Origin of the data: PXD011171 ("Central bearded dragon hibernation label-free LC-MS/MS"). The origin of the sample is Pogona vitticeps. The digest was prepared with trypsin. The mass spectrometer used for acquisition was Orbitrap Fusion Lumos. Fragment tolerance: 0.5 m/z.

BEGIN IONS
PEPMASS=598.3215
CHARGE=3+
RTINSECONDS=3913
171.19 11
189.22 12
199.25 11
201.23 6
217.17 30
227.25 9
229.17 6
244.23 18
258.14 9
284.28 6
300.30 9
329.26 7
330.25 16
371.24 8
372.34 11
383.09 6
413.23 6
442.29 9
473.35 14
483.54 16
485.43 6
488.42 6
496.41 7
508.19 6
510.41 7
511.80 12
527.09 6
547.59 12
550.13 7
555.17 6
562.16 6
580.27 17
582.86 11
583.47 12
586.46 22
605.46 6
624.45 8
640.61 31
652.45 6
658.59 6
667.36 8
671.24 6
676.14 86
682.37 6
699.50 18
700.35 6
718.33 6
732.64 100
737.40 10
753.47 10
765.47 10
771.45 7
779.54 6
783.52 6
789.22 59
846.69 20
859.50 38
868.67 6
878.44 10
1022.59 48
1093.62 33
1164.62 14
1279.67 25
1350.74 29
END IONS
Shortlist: {"TDILADAAYC(+57.02)ILTKPK": "very high, 99%"}
PTMs: carbamidomethylation on C10 | Monoisotopic mass: 1791.9441 Da | Bonds covered: 14 of 15 | Protein: Hydroxysteroid dehydrogenase-like protein 2 (HSDL2, A0ABM5FRS7) | Position in protein: 221-236 | Measured neutral mass: 1791.943 Da | Stretches of unproven order: P15-K16
Assigned peaks: 217.17 b2, 227.25 y2-NH3, 244.23 y2, 330.25 b3, 372.34 y3, 473.35 y4, 496.41 b5-H2O, 511.80 y8²⁺, 547.59 y9²⁺ or b10²⁺, 582.86 y10²⁺, 586.46 y5, 640.61 y11²⁺, 676.14 y12²⁺, 682.37 b7-H2O, 699.50 y6, 732.64 y13²⁺, 753.47 b8-H2O, 771.45 b8, 789.22 y14²⁺, 846.69 y15²⁺, 859.50 y7, 1022.59 y8, 1093.62 y9, 1164.62 y10, 1279.67 y11, 1350.74 y12